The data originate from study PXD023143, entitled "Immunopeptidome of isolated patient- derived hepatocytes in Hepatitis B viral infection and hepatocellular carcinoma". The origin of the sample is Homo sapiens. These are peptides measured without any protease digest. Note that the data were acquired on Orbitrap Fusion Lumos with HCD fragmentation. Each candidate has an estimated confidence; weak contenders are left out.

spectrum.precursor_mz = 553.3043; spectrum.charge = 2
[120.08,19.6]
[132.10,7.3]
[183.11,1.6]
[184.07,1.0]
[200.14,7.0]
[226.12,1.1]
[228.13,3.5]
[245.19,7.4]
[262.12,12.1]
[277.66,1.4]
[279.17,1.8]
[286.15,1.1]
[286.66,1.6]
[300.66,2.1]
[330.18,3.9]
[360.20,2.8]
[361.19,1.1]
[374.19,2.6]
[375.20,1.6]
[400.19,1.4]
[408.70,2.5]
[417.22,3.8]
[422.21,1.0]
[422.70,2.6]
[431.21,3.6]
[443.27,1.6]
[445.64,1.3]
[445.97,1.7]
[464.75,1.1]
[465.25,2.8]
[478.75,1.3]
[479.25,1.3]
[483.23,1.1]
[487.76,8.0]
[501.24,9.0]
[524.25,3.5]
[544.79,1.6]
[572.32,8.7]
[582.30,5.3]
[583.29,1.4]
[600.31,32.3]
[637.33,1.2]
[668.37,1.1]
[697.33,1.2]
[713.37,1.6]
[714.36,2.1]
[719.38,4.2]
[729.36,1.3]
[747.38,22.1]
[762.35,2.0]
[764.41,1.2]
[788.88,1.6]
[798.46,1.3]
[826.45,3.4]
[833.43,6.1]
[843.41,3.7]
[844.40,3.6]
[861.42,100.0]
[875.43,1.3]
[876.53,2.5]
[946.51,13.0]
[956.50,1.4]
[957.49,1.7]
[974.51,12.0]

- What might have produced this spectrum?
    ERSQVFNIL, probability 0.99

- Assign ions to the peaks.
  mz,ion
120.08,immonium F
132.10,y1
200.14,int(QV-CO)
228.13,int(QV)
245.19,y2
262.12,int(FN)
286.15,b2
300.66,b5 2+
361.19,int(VFN)
374.19,b6 2+
375.20,int(QVF)
422.21,b7-H2O 2+
422.70,b7-NH3 2+
431.21,b7 2+
478.75,b8-H2O 2+
479.25,b8-NH3 2+
483.23,b4-H2O
487.76,b8 2+
501.24,b4
544.79,precursor-NH3 2+
572.32,a5
582.30,b5-H2O
600.31,b5
719.38,a6
729.36,b6-H2O
747.38,b6
833.43,a7
843.41,b7-H2O
844.40,b7-NH3
861.42,b7
946.51,a8
956.50,b8-H2O
957.49,b8-NH3
974.51,b8